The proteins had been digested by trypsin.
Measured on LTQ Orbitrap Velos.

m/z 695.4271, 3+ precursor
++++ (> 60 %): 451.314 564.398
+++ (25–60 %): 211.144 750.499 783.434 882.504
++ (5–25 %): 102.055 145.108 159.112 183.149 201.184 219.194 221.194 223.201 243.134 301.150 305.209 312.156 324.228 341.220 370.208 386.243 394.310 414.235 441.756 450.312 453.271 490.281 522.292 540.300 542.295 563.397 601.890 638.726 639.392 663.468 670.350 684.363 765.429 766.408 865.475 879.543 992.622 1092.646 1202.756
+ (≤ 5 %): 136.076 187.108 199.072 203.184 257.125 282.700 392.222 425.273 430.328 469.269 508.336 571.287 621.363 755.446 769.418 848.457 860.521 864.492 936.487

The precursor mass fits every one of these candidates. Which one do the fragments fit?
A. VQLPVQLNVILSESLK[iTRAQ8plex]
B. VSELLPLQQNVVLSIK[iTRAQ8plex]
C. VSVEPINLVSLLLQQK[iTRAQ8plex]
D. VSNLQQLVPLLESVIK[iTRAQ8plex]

D: VSNLQQLVPLLESVIK[iTRAQ8plex].

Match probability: 99%
Peak annotations: [(102.055, "imm(E)"), (159.112, "a2"), (183.149, "internal-PL-CO"), (187.108, "b2"), (211.144, "internal-PL"), (243.134, "internal-LE"), (257.125, "internal-QQ"), (282.700, "y2²⁺"), (301.150, "b3"), (324.228, "internal-PLL"), (341.220, "internal-QLV"), (370.208, "internal-LQQ"), (414.235, "b4"), (451.314, "y1"), (453.271, "internal-PLLE"), (540.300, "internal-PLLES"), (542.295, "b5"), (564.398, "y2"), (601.890, "y8²⁺"), (663.468, "y3"), (670.350, "b6"), (750.499, "y4"), (765.429, "b7-H2O"), (766.408, "b7-NH3"), (783.434, "b7"), (864.492, "b8-H2O"), (865.475, "b8-NH3"), (879.543, "y5"), (882.504, "b8"), (992.622, "y6"), (1092.646, "b10"), (1202.756, "y8")]